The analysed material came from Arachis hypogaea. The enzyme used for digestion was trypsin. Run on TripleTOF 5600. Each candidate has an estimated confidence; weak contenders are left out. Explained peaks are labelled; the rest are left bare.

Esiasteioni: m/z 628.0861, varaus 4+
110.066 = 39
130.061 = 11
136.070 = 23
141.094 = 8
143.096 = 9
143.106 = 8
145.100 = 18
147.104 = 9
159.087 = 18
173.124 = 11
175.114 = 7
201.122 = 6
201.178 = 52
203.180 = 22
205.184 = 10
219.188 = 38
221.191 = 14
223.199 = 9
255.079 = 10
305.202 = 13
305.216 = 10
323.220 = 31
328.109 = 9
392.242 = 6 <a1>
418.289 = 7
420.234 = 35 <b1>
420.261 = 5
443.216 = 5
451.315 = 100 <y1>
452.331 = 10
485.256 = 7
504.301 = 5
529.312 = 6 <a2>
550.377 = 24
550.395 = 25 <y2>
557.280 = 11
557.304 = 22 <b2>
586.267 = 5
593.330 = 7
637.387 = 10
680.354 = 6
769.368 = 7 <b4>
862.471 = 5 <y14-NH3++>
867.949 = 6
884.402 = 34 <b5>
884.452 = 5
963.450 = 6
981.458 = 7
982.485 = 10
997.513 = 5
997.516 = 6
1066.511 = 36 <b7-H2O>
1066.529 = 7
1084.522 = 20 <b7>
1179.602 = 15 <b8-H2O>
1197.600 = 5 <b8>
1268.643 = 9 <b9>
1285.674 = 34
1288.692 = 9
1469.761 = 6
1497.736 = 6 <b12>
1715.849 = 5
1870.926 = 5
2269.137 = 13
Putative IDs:
- [iTRAQ8plex]-DHPDDISLAGDGFDTVVK[iTRAQ8plex]: 99%
Mass error: +7.8 ppm
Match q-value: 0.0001
Observed mass: 2508.315 Da